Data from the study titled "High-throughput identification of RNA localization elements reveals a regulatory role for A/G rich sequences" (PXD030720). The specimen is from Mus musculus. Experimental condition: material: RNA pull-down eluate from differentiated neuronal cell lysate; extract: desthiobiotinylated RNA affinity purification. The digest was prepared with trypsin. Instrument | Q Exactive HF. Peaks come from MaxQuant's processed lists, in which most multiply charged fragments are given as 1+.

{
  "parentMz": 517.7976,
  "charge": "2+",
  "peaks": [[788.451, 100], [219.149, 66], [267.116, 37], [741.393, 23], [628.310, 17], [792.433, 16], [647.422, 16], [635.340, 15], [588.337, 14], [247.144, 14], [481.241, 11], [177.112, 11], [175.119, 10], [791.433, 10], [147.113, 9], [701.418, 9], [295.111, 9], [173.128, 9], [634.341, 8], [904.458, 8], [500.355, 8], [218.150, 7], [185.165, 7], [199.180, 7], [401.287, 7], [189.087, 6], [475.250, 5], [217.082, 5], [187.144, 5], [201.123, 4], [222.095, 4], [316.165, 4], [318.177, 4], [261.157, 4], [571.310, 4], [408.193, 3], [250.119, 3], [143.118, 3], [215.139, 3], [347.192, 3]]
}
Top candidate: FVSLLQEAK, 99%
Elemental formula: C48H79N11O14; Precursor error: -0.1 ppm; Share of listed intensity explained: 47%; Bond coverage: 7 of 8; Organism: Mus musculus; Observed mass: 1033.581 Da
Peaks accounted for:
147.113,y1
201.123,y2-NH3
218.150,y2
219.149,a2
247.144,b2
316.165,b3-H2O
347.192,y3
475.250,y4
571.310,y5-NH3
588.337,y5
701.418,y6
788.451,y7